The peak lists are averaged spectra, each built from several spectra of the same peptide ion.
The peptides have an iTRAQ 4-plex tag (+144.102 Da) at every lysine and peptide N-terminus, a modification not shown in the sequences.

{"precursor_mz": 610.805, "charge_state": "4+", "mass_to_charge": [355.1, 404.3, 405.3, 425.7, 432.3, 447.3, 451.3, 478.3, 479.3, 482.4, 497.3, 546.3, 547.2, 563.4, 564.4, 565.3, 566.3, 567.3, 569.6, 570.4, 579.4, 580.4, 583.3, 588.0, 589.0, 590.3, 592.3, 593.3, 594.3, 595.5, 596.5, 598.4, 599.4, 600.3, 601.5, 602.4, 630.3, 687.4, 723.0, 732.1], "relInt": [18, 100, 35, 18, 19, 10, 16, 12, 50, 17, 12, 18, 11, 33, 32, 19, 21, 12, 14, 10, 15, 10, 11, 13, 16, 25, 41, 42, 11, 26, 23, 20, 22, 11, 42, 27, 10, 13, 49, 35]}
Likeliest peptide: MPSAVGYQPTLSTEMGTLQER (0.90)
Mods: only the fixed ones
Monoisotopic mass: 2439.1896 Da
Share of listed intensity explained: 10%
Bond coverage: 4 of 20
Taxon: Arabidopsis thaliana
Order taken from the database: M1-V5, Y7-Q8, P9-T10, L11-R21
Labelled peaks:
y13++: 732.1
b5: 630.3
b6: 687.4
b10++: 589.0
y3 or a3: 432.3

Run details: Derived from Arabidopsis thaliana. Fragmentation method: CID. Fragment m/z values are accurate only to about 0.5.